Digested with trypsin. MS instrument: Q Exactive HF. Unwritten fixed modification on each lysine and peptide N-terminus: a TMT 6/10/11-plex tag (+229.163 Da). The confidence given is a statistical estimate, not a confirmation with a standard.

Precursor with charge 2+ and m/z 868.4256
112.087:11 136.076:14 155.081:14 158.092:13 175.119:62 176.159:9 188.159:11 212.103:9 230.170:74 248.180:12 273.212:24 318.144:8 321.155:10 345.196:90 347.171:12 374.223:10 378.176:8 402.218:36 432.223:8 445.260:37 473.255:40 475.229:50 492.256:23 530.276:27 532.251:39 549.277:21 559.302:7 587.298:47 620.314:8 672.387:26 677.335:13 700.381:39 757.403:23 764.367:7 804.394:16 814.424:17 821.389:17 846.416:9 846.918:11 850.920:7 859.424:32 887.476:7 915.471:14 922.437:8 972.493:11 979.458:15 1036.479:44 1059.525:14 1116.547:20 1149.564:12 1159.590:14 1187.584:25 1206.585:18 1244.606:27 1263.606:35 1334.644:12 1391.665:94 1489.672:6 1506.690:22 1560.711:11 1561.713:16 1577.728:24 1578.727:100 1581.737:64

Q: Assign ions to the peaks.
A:
112.087	Imm-R-17
136.076	Imm-Y
155.081	internal GP
158.092	y1-17
175.119	y1
212.103	internal GPG
230.170	tag ion
318.144	internal PGY
321.155	y2-17
345.196	b1
374.223	a2
378.176	y3-17
402.218	b2
445.260	a3
473.255	b3
475.229	y4-17
492.256	y4
530.276	b4
532.251	y5-17
549.277	y5
559.302	a5
587.298	b5
620.314	y6
672.387	a6
677.335	y7
700.381	b6
757.403	b7
764.367	y8
814.424	b8
821.389	y9
859.424	parent-18^2+
887.476	a9
915.471	b9
922.437	y10
972.493	b10
979.458	y11
1036.479	y12
1059.525	b11
1116.547	b12
1149.564	y13
1159.590	a13
1187.584	b13
1206.585	y14
1244.606	b14
1263.606	y15
1334.644	y16
1391.665	y17

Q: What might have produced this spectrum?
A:
1. DGAGGLGGTGSGAGPGYR	near certain

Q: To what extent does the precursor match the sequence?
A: From the calculated m/z, 868.4317, an error of -7.0 ppm follows.

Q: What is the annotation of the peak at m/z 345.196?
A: The peak at m/z 345.196 is b1: the first residue (D), charge 1+.

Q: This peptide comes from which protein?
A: Immunoglobulin-like and fibronectin type III domain-containing protein 1 (A0A5F5PZP4), residues 1248 to 1265.

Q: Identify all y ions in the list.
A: y1, y4, y5, y6, y7, y8, y9, y10, y11, y12, y13, y14, y15, y16 and y17.